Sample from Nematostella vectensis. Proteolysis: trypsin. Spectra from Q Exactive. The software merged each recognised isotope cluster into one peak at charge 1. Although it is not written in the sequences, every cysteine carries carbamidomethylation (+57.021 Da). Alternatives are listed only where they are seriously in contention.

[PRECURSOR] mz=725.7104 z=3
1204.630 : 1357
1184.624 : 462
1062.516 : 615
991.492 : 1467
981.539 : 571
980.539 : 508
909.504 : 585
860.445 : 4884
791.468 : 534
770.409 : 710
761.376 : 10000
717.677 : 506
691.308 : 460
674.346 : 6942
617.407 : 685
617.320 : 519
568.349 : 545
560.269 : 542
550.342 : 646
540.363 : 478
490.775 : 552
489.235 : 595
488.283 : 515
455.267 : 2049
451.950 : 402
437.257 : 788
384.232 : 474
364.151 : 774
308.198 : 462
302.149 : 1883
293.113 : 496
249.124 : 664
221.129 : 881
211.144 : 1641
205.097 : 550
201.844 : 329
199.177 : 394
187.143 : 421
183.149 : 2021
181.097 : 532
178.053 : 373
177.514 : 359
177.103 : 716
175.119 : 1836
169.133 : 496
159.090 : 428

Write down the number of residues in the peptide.
20 residues.

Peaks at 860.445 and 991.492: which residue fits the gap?
The peaks are 131.047 apart, matching methionine (M) with residue mass 131.040.

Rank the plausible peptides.
GFPLPLPVYEAMVSGEEALR (0.99)

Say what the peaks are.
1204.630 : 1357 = none
1184.624 : 462 = b11
1062.516 : 615 = y10
991.492 : 1467 = y9
981.539 : 571 = none
980.539 : 508 = none
909.504 : 585 = none
860.445 : 4884 = y8
791.468 : 534 = none
770.409 : 710 = none
761.376 : 10000 = y7
717.677 : 506 = none
691.308 : 460 = internal-PVYEAM
674.346 : 6942 = y6
617.407 : 685 = none
617.320 : 519 = y5
568.349 : 545 = none
560.269 : 542 = internal-PVYEA
550.342 : 646 = none
540.363 : 478 = none
490.775 : 552 = none
489.235 : 595 = internal-PVYE
488.283 : 515 = y4
455.267 : 2049 = internal-FPLP
451.950 : 402 = none
437.257 : 788 = none
384.232 : 474 = none
364.151 : 774 = internal-YEA
308.198 : 462 = internal-PLP
302.149 : 1883 = b3
293.113 : 496 = internal-YE
249.124 : 664 = none
221.129 : 881 = none
211.144 : 1641 = internal-PL
205.097 : 550 = b2
201.844 : 329 = none
199.177 : 394 = none
187.143 : 421 = none
183.149 : 2021 = internal-PL-CO
181.097 : 532 = none
178.053 : 373 = none
177.514 : 359 = none
177.103 : 716 = a2
175.119 : 1836 = y1
169.133 : 496 = none
159.090 : 428 = none

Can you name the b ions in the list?
b2, b3 and b11.

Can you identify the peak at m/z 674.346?
The annotation at m/z 674.346 is y6, which stands for the last 6 residues (GEEALR), charge 1+.

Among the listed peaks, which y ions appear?
y1, y4, y5, y6, y7, y8, y9 and y10.

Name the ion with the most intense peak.
m/z 761.376 is y7: the last 7 residues (SGEEALR), charge 1+.